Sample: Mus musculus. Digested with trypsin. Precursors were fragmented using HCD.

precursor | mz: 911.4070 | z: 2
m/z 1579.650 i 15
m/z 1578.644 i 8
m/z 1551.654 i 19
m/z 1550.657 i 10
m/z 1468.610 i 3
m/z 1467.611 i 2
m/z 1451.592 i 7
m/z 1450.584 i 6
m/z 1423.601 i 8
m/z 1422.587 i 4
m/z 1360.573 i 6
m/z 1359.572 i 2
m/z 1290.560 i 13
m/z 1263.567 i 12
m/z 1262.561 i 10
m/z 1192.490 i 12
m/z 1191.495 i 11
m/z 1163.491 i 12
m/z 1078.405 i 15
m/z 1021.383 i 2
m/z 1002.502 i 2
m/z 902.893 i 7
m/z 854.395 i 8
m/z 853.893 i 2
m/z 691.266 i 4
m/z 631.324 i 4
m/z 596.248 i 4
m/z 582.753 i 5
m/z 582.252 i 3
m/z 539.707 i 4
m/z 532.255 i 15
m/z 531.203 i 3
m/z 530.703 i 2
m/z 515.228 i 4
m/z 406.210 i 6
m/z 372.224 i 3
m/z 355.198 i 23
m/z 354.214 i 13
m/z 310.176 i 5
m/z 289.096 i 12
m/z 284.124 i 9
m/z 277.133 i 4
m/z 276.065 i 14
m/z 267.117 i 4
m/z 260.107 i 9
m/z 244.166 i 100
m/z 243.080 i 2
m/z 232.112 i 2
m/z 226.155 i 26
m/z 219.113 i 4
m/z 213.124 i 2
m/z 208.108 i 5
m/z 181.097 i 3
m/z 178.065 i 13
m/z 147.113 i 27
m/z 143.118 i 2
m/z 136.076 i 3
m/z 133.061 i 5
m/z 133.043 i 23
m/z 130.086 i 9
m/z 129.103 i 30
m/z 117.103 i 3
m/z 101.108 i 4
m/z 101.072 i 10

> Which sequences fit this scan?
DC(cam)VC(cam)REGGSGIVC(cam)QPK
Reliability: 99%

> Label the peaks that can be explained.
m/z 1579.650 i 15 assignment unassigned
m/z 1578.644 i 8 assignment b14+
m/z 1551.654 i 19 assignment a14+ M+1
m/z 1550.657 i 10 assignment a14+
m/z 1468.610 i 3 assignment unassigned
m/z 1467.611 i 2 assignment unassigned
m/z 1451.592 i 7 assignment b13+ M+1
m/z 1450.584 i 6 assignment b13+
m/z 1423.601 i 8 assignment unassigned
m/z 1422.587 i 4 assignment a13+
m/z 1360.573 i 6 assignment unassigned
m/z 1359.572 i 2 assignment unassigned
m/z 1290.560 i 13 assignment b12+
m/z 1263.567 i 12 assignment a12+ M+1
m/z 1262.561 i 10 assignment a12+
m/z 1192.490 i 12 assignment b11+ M+1
m/z 1191.495 i 11 assignment b11+
m/z 1163.491 i 12 assignment a11+
m/z 1078.405 i 15 assignment b10+
m/z 1021.383 i 2 assignment b9+
m/z 1002.502 i 2 assignment y10+
m/z 902.893 i 7 assignment precursor-NH3++
m/z 854.395 i 8 assignment unassigned
m/z 853.893 i 2 assignment y15++
m/z 691.266 i 4 assignment b5+
m/z 631.324 i 4 assignment y5+
m/z 596.248 i 4 assignment b11++
m/z 582.753 i 5 assignment unassigned
m/z 582.252 i 3 assignment unassigned
m/z 539.707 i 4 assignment b10++
m/z 532.255 i 15 assignment y4+
m/z 531.203 i 3 assignment unassigned
m/z 530.703 i 2 assignment b10-H2O++
m/z 515.228 i 4 assignment y4-NH3+
m/z 406.210 i 6 assignment unassigned
m/z 372.224 i 3 assignment y3+
m/z 355.198 i 23 assignment y3-NH3+
m/z 354.214 i 13 assignment y3-H2O+
m/z 310.176 i 5 assignment unassigned
m/z 289.096 i 12 assignment int(C(cam)Q)
m/z 284.124 i 9 assignment unassigned
m/z 277.133 i 4 assignment unassigned
m/z 276.065 i 14 assignment b2+
m/z 267.117 i 4 assignment unassigned
m/z 260.107 i 9 assignment int(C(cam)V)
m/z 244.166 i 100 assignment y2+
m/z 243.080 i 2 assignment unassigned
m/z 232.112 i 2 assignment int(C(cam)V-CO)
m/z 226.155 i 26 assignment y2-H2O+
m/z 219.113 i 4 assignment unassigned
m/z 213.124 i 2 assignment unassigned
m/z 208.108 i 5 assignment unassigned
m/z 181.097 i 3 assignment unassigned
m/z 178.065 i 13 assignment unassigned
m/z 147.113 i 27 assignment y1+
m/z 143.118 i 2 assignment unassigned
m/z 136.076 i 3 assignment unassigned
m/z 133.061 i 5 assignment unassigned
m/z 133.043 i 23 assignment immonium C(cam)
m/z 130.086 i 9 assignment y1-NH3+
m/z 129.103 i 30 assignment y1-H2O+
m/z 117.103 i 3 assignment unassigned
m/z 101.108 i 4 assignment immonium K
m/z 101.072 i 10 assignment immonium Q

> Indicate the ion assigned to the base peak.
The peak at m/z 244.166 is y2+: the last 2 residues (PK), charge 1+.

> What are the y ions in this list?
y1, y2, y3, y4, y5, y10 and y15.